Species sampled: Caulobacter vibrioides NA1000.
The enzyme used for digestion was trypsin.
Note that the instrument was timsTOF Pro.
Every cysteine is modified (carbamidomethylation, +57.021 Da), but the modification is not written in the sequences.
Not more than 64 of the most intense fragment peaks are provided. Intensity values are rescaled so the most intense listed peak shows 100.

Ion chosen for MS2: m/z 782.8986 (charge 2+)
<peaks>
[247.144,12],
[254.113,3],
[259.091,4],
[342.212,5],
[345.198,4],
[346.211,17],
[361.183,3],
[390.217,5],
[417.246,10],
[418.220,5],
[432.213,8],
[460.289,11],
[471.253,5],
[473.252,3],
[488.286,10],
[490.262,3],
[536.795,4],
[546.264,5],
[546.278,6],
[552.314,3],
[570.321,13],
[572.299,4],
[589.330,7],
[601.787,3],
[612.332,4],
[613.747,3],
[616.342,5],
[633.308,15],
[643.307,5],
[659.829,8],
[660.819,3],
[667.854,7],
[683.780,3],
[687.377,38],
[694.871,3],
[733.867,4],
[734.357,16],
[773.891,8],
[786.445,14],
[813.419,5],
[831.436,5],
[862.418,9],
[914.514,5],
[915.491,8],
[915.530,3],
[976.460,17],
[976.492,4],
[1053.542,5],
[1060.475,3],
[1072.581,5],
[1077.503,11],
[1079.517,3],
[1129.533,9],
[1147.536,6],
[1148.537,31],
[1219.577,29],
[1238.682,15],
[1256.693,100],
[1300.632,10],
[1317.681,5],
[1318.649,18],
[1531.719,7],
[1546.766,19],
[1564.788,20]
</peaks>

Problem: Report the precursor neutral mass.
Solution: 1563.783 Da, which is the difference m/z − 1.00728 multiplied by 2.

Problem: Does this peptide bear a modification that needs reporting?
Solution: Negative.

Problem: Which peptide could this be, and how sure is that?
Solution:
  VFVAATNQTSQGWR | 0.99

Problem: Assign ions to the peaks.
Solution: 1148.54 is y10 | 1219.58 is y11 | 1564.79 is precursor | 1318.65 is y12 | 976.46 is y8 | 346.21 is b3 | 734.36 is y6 | 633.31 is y5 | 247.14 is b2 | 460.29 is a5 | 1077.50 is y9 | 488.29 is b5 | 1300.63 is y12-18 | 417.25 is b4 | 862.42 is y7 | 773.89 is precursor-18^2+ | 659.83 is y12^2+ | 589.33 is b6 | 546.28 is y4 | 418.22 is y3 | 831.44 is b8 | 813.42 is b8-18 | 1060.48 is y9-17 | 601.79 is y11-17^2+

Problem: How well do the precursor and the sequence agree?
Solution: The calculated m/z is 782.8970, so the error is +2.1 ppm.

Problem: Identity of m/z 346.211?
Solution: Peak m/z 346.211 -> b3: the first 3 residues (VFV), charge 1+.

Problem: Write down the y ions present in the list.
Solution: y3, y4, y5, y6, y7, y8, y9, y10, y11 and y12.